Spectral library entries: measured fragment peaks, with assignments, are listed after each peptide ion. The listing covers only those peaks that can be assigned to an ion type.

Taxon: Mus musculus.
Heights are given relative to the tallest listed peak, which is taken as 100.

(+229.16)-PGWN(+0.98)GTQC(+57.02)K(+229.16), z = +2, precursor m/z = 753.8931
133.044 | 2 [immonium C(cam)]
159.092 | 3 [immonium W]
230.171 | 100 [tag ion]
327.224 | 1 [b1]
356.250 | 3 [a2]
376.277 | 15 [y1]
384.245 | 12 [b2]
536.308 | 14 [y2]
542.330 | 12 [a3]
570.325 | 5 [b3]
647.340 | 4 [y3-NH3]
664.367 | 8 [y3]
668.320 | 1 [b4-NH3]
685.353 | 28 [b4]
742.374 | 4 [b5]
765.415 | 3 [y4]
804.426 | 1 [y5-H2O]
815.427 | 5 [a6]
822.437 | 24 [y5]
825.412 | 1 [b6-H2O]
843.423 | 4 [b6]
920.436 | 1 [y6-NH3]
937.464 | 7 [y6]
943.489 | 2 [a7]
971.481 | 4 [b7]
1123.553 | 2 [y7]
1180.568 | 4 [y8]
Est. probability: 99%

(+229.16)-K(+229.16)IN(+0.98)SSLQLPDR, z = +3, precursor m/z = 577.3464
112.087 | 7 [immonium R-NH3]
158.093 | 10 [y1-NH3]
175.120 | 100 [y1]
230.171 | 71 [tag ion]
273.120 | 9 [y2-NH3]
294.219 | 16 [b1²⁺]
350.760 | 6 [b2²⁺]
370.173 | 39 [y3-NH3]
387.200 | 26 [y3]
408.274 | 76 [b3²⁺]
451.791 | 10 [b4²⁺]
483.258 | 6 [y4-NH3]
486.302 | 8 [b5-H2O²⁺]
495.307 | 47 [b5²⁺]
500.285 | 11 [y4]
551.849 | 32 [b6²⁺]
615.879 | 54 [b7²⁺]
628.343 | 12 [y5]
672.421 | 8 [b8²⁺]
741.429 | 8 [y6]
828.460 | 9 [y7]
915.493 | 54 [y8]
989.605 | 7 [b5]
1030.520 | 17 [y9]
1102.692 | 9 [b6]
1143.605 | 16 [y10]
Est. probability: 99%

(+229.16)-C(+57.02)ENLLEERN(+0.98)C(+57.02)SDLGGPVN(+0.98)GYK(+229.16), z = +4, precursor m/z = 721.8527
133.043 | 14 [immonium C(cam)]
136.076 | 36 [immonium Y]
212.104 | 11 [GGP internal]
230.171 | 100 [tag ion]
254.150 | 6 [GPV internal]
341.219 | 5 [NLL internal]
362.206 | 7 [a1]
376.276 | 87 [y1]
539.340 | 24 [y2]
596.362 | 39 [y3]
633.289 | 18 [b3]
693.380 | 11 [y4-H2O]
694.362 | 7 [y4-NH3]
694.840 | 7 [b9²⁺]
711.389 | 77 [y4]
746.369 | 14 [b4]
810.460 | 11 [y5]
859.455 | 13 [b5]
867.378 | 6 [b12-NH3²⁺]
875.884 | 82 [b12²⁺]
932.424 | 6 [b13²⁺]
960.939 | 18 [b14²⁺]
988.500 | 15 [b6]
989.446 | 36 [b15²⁺]
Est. probability: 99%